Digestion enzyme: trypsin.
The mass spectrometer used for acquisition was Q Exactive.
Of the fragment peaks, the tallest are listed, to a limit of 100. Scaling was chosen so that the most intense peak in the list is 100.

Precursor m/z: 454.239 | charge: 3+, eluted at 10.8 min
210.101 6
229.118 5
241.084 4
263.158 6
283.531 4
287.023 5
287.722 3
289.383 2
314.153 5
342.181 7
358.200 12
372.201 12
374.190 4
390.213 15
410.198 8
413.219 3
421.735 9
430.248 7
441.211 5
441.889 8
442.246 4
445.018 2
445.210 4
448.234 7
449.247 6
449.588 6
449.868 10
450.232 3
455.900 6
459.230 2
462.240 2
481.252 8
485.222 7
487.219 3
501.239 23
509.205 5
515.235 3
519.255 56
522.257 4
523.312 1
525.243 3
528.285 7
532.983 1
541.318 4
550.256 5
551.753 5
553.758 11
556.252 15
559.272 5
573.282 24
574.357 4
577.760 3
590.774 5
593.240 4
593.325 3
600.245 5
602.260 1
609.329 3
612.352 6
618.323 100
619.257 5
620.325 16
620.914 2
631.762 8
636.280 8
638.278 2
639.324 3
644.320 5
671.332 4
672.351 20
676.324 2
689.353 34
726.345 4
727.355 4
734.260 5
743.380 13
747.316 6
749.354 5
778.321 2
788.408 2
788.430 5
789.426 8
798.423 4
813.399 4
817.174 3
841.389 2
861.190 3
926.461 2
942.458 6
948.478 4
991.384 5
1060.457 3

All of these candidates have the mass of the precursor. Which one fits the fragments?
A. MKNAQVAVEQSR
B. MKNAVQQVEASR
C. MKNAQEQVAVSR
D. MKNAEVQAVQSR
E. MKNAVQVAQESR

Final answer: A, MKNAQVAVEQSR.

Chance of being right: 99%
Fragment ions:
- internal VE, 229.118
- b7²⁺, 372.201
- b3, 374.190
- y3, 390.213
- b8-NH3²⁺, 413.219
- b8²⁺, 421.735
- internal KNAQ, 442.246
- precursor-H2O³⁺, 448.234
- y8-NH3²⁺, 450.232
- y4-H2O, 501.239
- y4, 519.255
- b5-NH3, 556.252
- b5, 573.282
- y5, 618.323
- b6, 672.351
- y6, 689.353
- b7, 743.380
- y7, 788.430